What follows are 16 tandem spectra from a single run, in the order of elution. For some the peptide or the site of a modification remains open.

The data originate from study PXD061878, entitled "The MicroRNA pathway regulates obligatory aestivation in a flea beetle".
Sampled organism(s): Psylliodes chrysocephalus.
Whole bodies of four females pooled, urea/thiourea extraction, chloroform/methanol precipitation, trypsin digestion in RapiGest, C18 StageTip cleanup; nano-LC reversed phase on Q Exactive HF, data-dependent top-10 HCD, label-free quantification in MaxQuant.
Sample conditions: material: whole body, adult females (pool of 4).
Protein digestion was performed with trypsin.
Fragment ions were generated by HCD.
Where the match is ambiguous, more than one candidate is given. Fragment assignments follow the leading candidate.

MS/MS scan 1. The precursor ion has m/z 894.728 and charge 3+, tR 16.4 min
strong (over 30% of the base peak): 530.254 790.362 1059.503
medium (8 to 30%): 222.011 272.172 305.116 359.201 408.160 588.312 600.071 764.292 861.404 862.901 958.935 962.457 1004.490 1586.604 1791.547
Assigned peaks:
272.172	y(2)
359.201	y(3)
530.254	y(10)²⁺
588.312	y(5)
764.292	b(8)
790.362	y(7)
861.404	y(8)
958.935	y(18)²⁺
962.457	y(9)
1059.503	y(10)
Leading candidate: SSASESQSPNTTTNDNPTASDQTSPR at M+2 (probable, 90%)
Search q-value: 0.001; Residues whose order the peaks leave open: S1-S8, P9-N16, S20-D21, Q22-T23, P25-R26

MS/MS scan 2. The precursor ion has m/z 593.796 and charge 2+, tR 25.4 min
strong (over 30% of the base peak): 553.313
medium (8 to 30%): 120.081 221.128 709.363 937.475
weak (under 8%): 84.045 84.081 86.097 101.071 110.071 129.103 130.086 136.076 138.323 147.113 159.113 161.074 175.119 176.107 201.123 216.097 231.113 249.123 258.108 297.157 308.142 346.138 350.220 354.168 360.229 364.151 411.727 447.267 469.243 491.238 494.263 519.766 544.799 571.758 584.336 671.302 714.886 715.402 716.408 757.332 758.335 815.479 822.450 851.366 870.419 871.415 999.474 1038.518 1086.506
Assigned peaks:
84.081	immonium K-NH3
86.097	immonium L/I
120.081	immonium F
175.119	y(1)
221.128	a(2)
231.113	b(2)-H2O
249.123	b(2)
346.138	b(3)-H2O
364.151	b(3)
411.727	y(7)²⁺
447.267	y(4)
469.243	y(8)²⁺
519.766	y(9)²⁺
709.363	y(6)
822.450	y(7)
937.475	y(8)
1038.518	y(9)
Leading candidate: FTDIDFSGKR at M+1 (probable, 90%)
Residues whose order the peaks leave open: D5-F6, S7-K9

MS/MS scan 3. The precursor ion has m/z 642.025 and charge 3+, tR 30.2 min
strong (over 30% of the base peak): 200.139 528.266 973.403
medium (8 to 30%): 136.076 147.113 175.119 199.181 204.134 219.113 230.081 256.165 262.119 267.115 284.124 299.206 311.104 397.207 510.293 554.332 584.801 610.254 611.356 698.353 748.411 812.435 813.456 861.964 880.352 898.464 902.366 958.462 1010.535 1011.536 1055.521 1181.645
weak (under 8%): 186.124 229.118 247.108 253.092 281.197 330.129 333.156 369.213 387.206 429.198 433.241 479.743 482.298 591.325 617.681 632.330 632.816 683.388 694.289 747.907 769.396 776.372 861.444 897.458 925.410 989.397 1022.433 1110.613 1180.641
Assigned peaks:
147.113	y(1)
200.139	b(2)
281.197	b(3)-H2O
299.206	b(3)
433.241	y(4)
698.353	y(6)
769.396	y(7)
897.458	y(8)
898.464	y(8) iso1
1010.535	y(9)
1011.536	y(9) iso1
1180.641	y(11)
1181.645	y(11) iso1
Leading candidate: AKVEEAIAVLQAHQANTK at M+3 (secure, 99%)
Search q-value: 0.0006; Residues whose order the peaks leave open: A1-K2, E4-I7, A8-V9, H13-Q14, A15-T17

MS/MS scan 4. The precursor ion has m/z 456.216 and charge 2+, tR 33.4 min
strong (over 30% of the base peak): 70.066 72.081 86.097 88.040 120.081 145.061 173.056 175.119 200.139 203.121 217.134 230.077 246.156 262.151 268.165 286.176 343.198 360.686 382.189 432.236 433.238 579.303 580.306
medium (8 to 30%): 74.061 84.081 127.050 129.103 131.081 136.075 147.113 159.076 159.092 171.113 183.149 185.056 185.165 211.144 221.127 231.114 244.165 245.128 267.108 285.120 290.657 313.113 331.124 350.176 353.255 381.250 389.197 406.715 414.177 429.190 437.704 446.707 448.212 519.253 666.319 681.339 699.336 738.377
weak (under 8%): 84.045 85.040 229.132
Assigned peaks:
74.061	immonium T
88.040	a(1)
120.081	immonium F
145.061	a(2)
159.092	immonium W
173.056	b(2)
175.119	y(1)
229.132	y(2)-NH3
230.077	b(3)
246.156	y(2)
313.113	b(4)-H2O
331.124	b(4)
432.236	y(3)
579.303	y(4)
580.306	y(4) iso1
Leading candidate: DGGTFWAR at M+2 (secure, 99%)
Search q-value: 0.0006; Residues whose order the peaks leave open: D1-G2

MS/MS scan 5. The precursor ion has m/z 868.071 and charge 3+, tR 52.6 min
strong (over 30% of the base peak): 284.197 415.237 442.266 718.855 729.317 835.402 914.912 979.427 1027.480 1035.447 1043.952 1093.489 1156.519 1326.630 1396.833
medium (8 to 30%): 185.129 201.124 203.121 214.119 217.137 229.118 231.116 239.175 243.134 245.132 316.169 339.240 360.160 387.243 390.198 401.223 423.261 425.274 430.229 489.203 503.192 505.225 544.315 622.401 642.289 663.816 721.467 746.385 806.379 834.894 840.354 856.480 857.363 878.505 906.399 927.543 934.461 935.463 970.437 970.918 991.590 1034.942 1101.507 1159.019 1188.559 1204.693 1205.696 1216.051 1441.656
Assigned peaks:
185.129	AI internal
201.124	VE-CO internal
203.121	MV-CO internal
217.137	IM-CO internal
229.118	VE internal
231.116	MV internal
243.134	IE internal
245.132	IM internal
284.197	b(3)
316.169	AIM internal
360.160	MVE internal
387.243	a(4)
390.198	y(3)
415.237	b(4)
489.203	MVEE internal
505.225	y(4)
642.289	y(5)
663.816	y(12)²⁺
729.317	y(6)
806.379	y(15)²⁺
834.894	y(16)²⁺
835.402	y(16)²⁺ iso1
840.354	y(7)-NH3
906.399	y(17)-NH3²⁺
914.912	y(17)²⁺
970.918	y(18)-NH3²⁺
979.427	y(18)²⁺
1027.480	y(9)
1034.942	y(19)-H2O²⁺
1035.447	y(19)-NH3²⁺
1043.952	y(19)²⁺
1093.489	y(20)²⁺
1156.519	y(10)
1326.630	y(12)
1441.656	y(13)
Leading candidate: VAIMVEEC(+57.02)GGLDGIEGLQSHDNEK at M+2 (secure, 99%)
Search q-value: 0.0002; Residues whose order the peaks leave open: V1-I3, G10-L11, G13-I14, G16-Q18, N22-K24

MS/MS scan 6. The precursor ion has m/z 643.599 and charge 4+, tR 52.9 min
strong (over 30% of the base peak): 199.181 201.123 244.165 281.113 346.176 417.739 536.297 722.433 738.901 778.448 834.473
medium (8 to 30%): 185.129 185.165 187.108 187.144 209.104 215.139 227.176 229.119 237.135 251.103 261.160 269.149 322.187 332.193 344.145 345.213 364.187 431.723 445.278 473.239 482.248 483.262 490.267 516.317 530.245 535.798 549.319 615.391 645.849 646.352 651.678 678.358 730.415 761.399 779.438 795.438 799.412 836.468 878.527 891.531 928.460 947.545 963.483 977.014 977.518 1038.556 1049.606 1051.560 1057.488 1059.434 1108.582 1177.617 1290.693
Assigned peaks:
209.104	b(2)
322.187	b(3)
344.145	LDD internal
345.213	y(3)
417.739	y(7)²⁺
431.723	b(8)-H2O²⁺
482.248	b(9)-H2O²⁺
490.267	PYTK internal
549.319	b(5)
645.849	y(11)²⁺
646.352	y(11)²⁺ iso1
678.358	b(6)
738.901	y(13)²⁺
761.399	b(7)-H2O
795.438	y(14)²⁺
834.473	y(7)
947.545	y(8)
963.483	b(9)-H2O
1177.617	y(10)
1290.693	y(11)
Leading candidate: AHILNETTTISVLDDIPYTKPTK at M+1 (secure, 98%)
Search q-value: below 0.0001; Residues whose order the peaks leave open: A1-H2, L4-N5, S11-V12, P17-K20, P21-K23

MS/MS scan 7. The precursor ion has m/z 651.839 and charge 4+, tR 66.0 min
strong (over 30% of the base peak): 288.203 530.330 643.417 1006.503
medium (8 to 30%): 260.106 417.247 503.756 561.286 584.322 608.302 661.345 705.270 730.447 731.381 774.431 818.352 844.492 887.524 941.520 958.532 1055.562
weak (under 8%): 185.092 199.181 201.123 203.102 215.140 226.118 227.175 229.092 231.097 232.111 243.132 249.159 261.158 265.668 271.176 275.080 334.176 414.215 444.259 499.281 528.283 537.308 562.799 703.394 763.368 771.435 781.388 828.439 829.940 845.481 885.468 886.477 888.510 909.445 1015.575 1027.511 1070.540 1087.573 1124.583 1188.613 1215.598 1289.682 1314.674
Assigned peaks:
185.092	TT-H2O internal
199.181	II-CO internal
201.123	VT internal
203.102	TT internal
215.140	IE-CO internal
227.175	II internal
229.092	NN internal
231.097	TE internal
232.111	C(+57.02)V-CO internal
243.132	IE internal
260.106	C(+57.02)V internal
265.668	y(4)²⁺
271.176	y(2)-NH3
275.080	NC(+57.02) internal
288.203	y(2)
334.176	b(3)
414.215	YLH internal
417.247	y(3)
528.283	b(9)²⁺
530.330	y(4)
584.322	b(5)
608.302	b(10)²⁺
643.417	y(5)
703.394	a(6)
730.447	y(6)
731.381	b(6)
828.439	b(7)
844.492	y(7)
941.520	b(8)
958.532	y(8)
1055.562	b(9)
1070.540	y(9)-NH3
1087.573	y(9)
1188.613	y(10)
1215.598	b(10)
1289.682	y(11)
1314.674	b(11)
Leading candidate: AVYLHFPINC(+57.02)VTTENNSIIEIR at M+1 (secure, 99%)
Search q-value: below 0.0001; Residues whose order the peaks leave open: A1-Y3, L4-H5, I21-R22

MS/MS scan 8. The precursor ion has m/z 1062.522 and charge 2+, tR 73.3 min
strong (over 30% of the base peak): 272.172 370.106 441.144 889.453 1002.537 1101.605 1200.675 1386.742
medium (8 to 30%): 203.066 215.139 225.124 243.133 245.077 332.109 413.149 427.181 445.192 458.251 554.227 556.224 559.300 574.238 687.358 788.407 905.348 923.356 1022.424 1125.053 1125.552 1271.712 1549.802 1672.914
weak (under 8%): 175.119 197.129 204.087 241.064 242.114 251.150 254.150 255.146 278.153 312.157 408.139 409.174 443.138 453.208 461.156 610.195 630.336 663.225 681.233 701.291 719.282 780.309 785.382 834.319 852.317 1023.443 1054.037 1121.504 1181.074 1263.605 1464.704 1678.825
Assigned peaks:
175.119	y(1)
203.066	SD internal
215.139	a(2)
225.124	b(2)-H2O
243.133	b(2)
245.077	DE internal
255.146	y(2)-NH3
272.172	y(2)
312.157	b(3)-H2O
332.109	SDE internal
408.139	DEY internal
427.181	b(4)-H2O
445.192	b(4)
458.251	y(3)
556.224	b(5)-H2O
559.300	y(4)
574.238	b(5)
630.336	y(5)
687.358	y(6)
719.282	b(6)-H2O
788.407	y(7)
834.319	b(7)-H2O
852.317	b(7)
889.453	y(8)
905.348	b(8)-H2O
923.356	b(8)
1002.537	y(9)
1022.424	b(9)
1101.605	y(10)
1121.504	b(10)
1200.675	y(11)
1271.712	y(12)
1386.742	y(13)
1549.802	y(14)
Leading candidate: ELSDEYDAVVLTTGATWPR at M+1 (secure, 99%)
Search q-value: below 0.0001; Residues whose order the peaks leave open: E1-L2, S3-D4

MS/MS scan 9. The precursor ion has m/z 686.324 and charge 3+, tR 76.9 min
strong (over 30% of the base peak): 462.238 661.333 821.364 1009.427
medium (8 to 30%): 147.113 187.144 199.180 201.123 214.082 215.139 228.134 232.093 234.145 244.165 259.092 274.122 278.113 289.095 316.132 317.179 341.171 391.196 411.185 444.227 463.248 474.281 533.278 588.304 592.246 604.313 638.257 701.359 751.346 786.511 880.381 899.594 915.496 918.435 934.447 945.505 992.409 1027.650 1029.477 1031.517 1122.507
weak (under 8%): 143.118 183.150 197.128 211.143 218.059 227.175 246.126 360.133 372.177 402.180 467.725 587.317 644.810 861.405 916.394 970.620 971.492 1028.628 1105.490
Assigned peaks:
147.113	y(1)
199.180	II-CO internal
201.123	LS internal
218.059	C(+57.02)G internal
227.175	II internal
228.134	NL internal
234.145	y(2)
246.126	C(+57.02)I-CO internal
259.092	EE internal
274.122	C(+57.02)I internal
278.113	b(2)
289.095	C(+57.02)GA internal
316.132	PMS internal
360.133	C(+57.02)GAA internal
372.177	IEE internal
391.196	b(3)
402.180	y(8)-H2O²⁺
411.185	y(8)²⁺
444.227	y(4)-H2O
462.238	y(4)
467.725	y(9)²⁺
533.278	y(5)
604.313	y(6)
638.257	b(5)
661.333	y(7)
751.346	b(6)
821.364	y(8)
880.381	b(7)
934.447	y(9)
992.409	b(8)-NH3
1009.427	b(8)
1105.490	b(9)-NH3
1122.507	b(9)
Leading candidate: YNLSC(+57.02)IEEIIC(+57.02)GAAPMSK at M+1 (secure, 99%)
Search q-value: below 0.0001; Residues whose order the peaks leave open: Y1-N2, S4-C5, P15-M16

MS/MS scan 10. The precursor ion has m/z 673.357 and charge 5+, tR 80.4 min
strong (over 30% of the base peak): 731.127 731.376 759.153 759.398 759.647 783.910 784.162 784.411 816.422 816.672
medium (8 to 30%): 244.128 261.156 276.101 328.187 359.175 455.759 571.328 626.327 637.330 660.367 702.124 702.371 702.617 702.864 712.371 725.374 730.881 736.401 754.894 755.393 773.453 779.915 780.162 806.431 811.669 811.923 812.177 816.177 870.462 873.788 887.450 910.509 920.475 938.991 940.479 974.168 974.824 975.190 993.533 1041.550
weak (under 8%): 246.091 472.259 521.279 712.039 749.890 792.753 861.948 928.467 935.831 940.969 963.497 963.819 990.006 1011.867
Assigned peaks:
244.128	y(2)-NH3
261.156	y(2)
328.187	b(3)
455.759	y(8)²⁺
521.279	y(9)²⁺
626.327	y(16)³⁺
660.367	y(6)
712.039	y(19)³⁺
712.371	y(19)³⁺ iso1
749.890	y(13)²⁺
773.453	y(7)
792.753	y(21)³⁺
806.431	y(14)²⁺
861.948	y(15)-NH3²⁺
870.462	y(15)²⁺
873.788	y(23)³⁺
910.509	y(8)
935.831	y(25)³⁺
938.991	y(16)²⁺
974.168	y(26)³⁺
1011.867	y(27)³⁺
1041.550	y(9)
Leading candidate: VEVLDSVDKLESVAHQLNTEIMHLTNAINK at M+2 (secure, 99%)
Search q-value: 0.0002; Residues whose order the peaks leave open: V1-V3, S6-V7, D8-K9, L10-E11, S12-A14, N18-I21, T25-I28, N29-K30

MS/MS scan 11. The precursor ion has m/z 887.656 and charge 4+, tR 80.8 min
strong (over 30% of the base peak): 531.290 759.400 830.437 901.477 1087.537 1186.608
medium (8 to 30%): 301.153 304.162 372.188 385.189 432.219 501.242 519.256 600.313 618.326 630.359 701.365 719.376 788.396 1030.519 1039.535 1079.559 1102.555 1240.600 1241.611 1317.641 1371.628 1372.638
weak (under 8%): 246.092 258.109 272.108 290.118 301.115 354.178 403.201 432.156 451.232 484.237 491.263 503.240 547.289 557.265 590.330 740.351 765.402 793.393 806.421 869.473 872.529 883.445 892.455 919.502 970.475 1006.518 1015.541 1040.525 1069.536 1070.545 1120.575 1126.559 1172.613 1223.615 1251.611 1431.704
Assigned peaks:
246.092	NM internal
258.109	QE internal
301.115	DAN internal
301.153	b(4)
304.162	y(2)
354.178	b(5)-H2O
372.188	b(5)
432.156	NMEG internal
432.219	y(3)
491.263	a(6)
501.242	b(6)-H2O
519.256	b(6)
531.290	y(4)
590.330	a(7)
600.313	b(7)-H2O
618.326	b(7)
630.359	y(5)
701.365	b(8)-H2O
719.376	b(8)
759.400	y(6)
788.396	b(9)-H2O
830.437	y(7)
901.477	y(8)
919.502	b(10)
1006.518	b(11)
1030.519	y(9)
1069.536	y(10)-H2O
1070.545	y(10)-H2O iso1
1087.537	y(10)
1102.555	b(12)-H2O
1120.575	b(12)
1186.608	y(11)
1223.615	a(13)
1251.611	b(13)
1317.641	y(12)
1431.704	y(13)
Leading candidate: ATGAAFVTSLSNMEGDETFDANMVGEAAEVVQER at M+1 (secure, 98%)
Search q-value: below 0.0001; Residues whose order the peaks leave open: A1-A4, S9-L10, E14-A21, E33-R34

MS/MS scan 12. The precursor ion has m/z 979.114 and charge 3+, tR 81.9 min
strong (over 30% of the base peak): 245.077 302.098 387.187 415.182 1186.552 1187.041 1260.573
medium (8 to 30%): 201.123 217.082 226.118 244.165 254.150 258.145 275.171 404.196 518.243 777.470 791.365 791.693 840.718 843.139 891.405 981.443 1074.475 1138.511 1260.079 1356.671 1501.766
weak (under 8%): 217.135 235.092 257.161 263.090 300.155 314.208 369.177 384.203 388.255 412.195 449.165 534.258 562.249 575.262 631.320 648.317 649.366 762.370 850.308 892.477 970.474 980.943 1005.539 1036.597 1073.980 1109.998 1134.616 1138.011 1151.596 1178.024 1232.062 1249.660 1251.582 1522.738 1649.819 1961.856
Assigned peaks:
217.082	a(2)
226.118	PGA internal
245.077	b(2)
257.161	y(2)-H2O
258.145	y(2)-NH3
275.171	y(2)
300.155	EGI internal
302.098	b(3)
387.187	a(4)
388.255	y(3)
412.195	PGAW internal
415.182	b(4)
534.258	a(5)
562.249	b(5)
575.262	PGAWY internal
649.366	y(5)
777.470	y(6)
980.943	y(15)²⁺
981.443	y(15)²⁺ iso1
1073.980	y(16)²⁺
1074.475	y(16)²⁺ iso1
1134.616	y(9)
1138.011	y(18)²⁺
1138.511	y(18)²⁺ iso1
1178.024	y(19)-NH3²⁺
1260.079	y(20)²⁺
1260.573	y(20)²⁺ iso1
1522.738	y(12)
Leading candidate: DEGIFPGAWYC(+57.02)DSWDEIDKNFIQK at M+2 (secure, 99%)
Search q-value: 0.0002; Residues whose order the peaks leave open: D1-E2, G7-A8, Y10-D12, S13-D15, E16-D18, N20-F21, Q23-K24

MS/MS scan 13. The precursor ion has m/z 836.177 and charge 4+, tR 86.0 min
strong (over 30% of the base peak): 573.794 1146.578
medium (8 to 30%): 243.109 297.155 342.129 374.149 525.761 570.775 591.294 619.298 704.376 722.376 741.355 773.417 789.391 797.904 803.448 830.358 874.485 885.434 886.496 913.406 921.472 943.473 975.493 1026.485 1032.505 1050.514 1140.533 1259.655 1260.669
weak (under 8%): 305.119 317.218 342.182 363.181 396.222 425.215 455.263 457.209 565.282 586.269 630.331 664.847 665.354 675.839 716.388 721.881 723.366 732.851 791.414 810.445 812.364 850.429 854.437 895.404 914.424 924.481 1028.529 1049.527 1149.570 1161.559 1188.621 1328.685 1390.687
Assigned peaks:
243.109	NQ internal
297.155	PQA internal
317.218	y(3)
342.182	PLM internal
374.149	NQM internal
425.215	PQAQ internal
457.209	b(8)²⁺
565.282	y(10)-NH3²⁺
570.775	b(10)²⁺
573.794	y(10)²⁺
586.269	b(5)
619.298	b(11)²⁺
630.331	y(11)²⁺
675.839	b(12)²⁺
722.376	y(6)
732.851	b(13)-NH3²⁺
741.355	b(13)²⁺
789.391	b(14)-NH3²⁺
797.904	b(14)²⁺
812.364	b(7)
850.429	y(7)
854.437	b(15)²⁺
895.404	b(8)-H2O
913.406	b(8)
921.472	y(8)
975.493	b(17)²⁺
1026.485	b(9)
1032.505	y(9)-NH3
1049.527	y(9)
1140.533	b(10)
1146.578	y(10)
1259.655	y(11)
1260.669	y(11) iso1
1390.687	y(12)
Leading candidate: KMPDNPETINPLMLINQMLPQAQFEEIGK at M+2 (secure, 99%)
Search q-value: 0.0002; Residues whose order the peaks leave open: K1-N5, P6-E7, N16-Q17, F24-E26, I27-K29

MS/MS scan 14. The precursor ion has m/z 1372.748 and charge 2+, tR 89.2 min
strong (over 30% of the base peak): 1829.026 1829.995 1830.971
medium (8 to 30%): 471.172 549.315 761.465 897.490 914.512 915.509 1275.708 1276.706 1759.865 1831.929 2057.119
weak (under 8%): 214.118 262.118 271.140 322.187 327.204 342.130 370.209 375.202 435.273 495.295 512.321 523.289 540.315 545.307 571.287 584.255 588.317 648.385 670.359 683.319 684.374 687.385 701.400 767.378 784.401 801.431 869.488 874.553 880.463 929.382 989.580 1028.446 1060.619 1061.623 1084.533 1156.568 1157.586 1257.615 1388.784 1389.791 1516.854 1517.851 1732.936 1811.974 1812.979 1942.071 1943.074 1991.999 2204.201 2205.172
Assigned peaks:
214.118	b(2)
262.118	FN internal
271.140	b(3)
322.187	y(2)
327.204	LVN internal
370.209	b(4)
375.202	LFN internal
435.273	y(3)
512.321	a(6)
523.289	b(6)-NH3
540.315	b(6)
549.315	y(4)
648.385	y(5)
670.359	b(7)-NH3
687.385	b(7)
761.465	y(6)
784.401	b(8)-NH3
801.431	b(8)
874.553	y(7)
897.490	b(9)-NH3
914.512	b(9)
915.509	y(16)²⁺
989.580	y(8)
1060.619	y(9)
1061.623	y(9) iso1
1275.708	y(11)
1276.706	y(11) iso1
1388.784	y(12)
1389.791	y(12) iso1
1516.854	y(13)
1517.851	y(13) iso1
1732.936	y(15)
1811.974	y(16)-H2O
1812.979	y(16)-NH3
1829.995	y(16)
1943.074	y(17)
2057.119	y(18)
2204.201	y(19)
Leading candidate: NVGVGLFNIPSQ(+0.98)QISQADILVNIFR at M+1 (uncertain, 50%); alternatively NVGVGLFNIPSQQ(+0.98)ISQADILVNIFR at M+1 (outside chance, 30%); alternatively NVGVGLFNIPSQQISQ(+0.98)ADILVNIFR at M+1 (outside chance, 10%)

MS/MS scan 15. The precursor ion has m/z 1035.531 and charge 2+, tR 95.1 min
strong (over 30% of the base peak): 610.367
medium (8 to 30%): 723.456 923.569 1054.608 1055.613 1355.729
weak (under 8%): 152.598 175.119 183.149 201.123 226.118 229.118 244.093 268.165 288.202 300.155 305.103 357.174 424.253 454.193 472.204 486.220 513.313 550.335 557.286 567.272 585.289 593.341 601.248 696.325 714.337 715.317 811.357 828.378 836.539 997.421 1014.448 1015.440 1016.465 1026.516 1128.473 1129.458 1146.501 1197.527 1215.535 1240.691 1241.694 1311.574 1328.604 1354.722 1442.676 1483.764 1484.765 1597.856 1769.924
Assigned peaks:
175.119	y(1)
201.123	a(2)
226.118	PQ internal
229.118	b(2)
244.093	EN internal
288.202	y(2)
300.155	b(3)
357.174	b(4)
454.193	b(5)-H2O
472.204	b(5)
513.313	y(4)
567.272	b(6)-H2O
585.289	b(6)
593.341	y(5)-NH3
610.367	y(5)
696.325	b(7)-H2O
714.337	b(7)
723.456	y(6)
811.357	b(8)-NH3
828.378	b(8)
836.539	y(7)
923.569	y(8)
997.421	b(9)-NH3
1014.448	b(9)
1054.608	y(9)
1055.613	y(9) iso1
1128.473	b(10)-NH3
1240.691	y(10)
1241.694	y(10) iso1
1328.604	b(12)-NH3
1354.722	y(11)
1355.729	y(11) iso1
1483.764	y(12)
1484.765	y(12) iso1
Leading candidate: DLAGDLENWMSLLPPQLR at M+2 (favoured, 65%); alternatively DLAGDLEN(+0.98)WMSLLPPQLR at M+1 (outside chance, 30%)

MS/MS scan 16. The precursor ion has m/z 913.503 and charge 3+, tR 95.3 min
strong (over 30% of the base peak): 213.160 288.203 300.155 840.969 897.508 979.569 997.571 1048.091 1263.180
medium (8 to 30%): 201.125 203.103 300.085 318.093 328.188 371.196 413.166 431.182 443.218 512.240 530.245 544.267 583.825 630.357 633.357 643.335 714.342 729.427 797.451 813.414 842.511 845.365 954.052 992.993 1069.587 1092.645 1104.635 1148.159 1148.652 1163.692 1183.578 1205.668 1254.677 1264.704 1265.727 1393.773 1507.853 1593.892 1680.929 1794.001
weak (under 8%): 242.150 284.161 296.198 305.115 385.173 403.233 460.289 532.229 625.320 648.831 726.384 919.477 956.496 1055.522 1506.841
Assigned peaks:
201.125	SL internal
213.160	b(2)
288.203	y(2)
300.085	DDS-H2O internal
318.093	DDS internal
328.188	b(3)
403.233	y(3)
443.218	b(4)
512.240	b(5)-H2O
530.245	b(5)
625.320	b(6)-H2O
630.357	y(5)
643.335	b(6)
729.427	y(6)
797.451	y(14)²⁺
840.969	y(15)²⁺
842.511	y(7)
897.508	y(16)²⁺
954.052	y(17)²⁺
979.569	y(8)
997.571	y(18)²⁺
1048.091	y(19)²⁺
1092.645	y(9)
1104.635	y(20)²⁺
1148.159	y(21)²⁺
1148.652	y(21)²⁺ iso1
1163.692	y(10)
1205.668	y(22)²⁺
1254.677	y(23)-NH3²⁺
1263.180	y(23)²⁺
1393.773	y(12)
1593.892	y(14)
1680.929	y(15)
1794.001	y(16)
Leading candidate: LVDDSLTSILSSLETALHLVNLDLR at M+1 (secure, 99%)
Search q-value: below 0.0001; Residues whose order the peaks leave open: L1-V2, S12-L13, E14-T15, N21-L22, L24-R25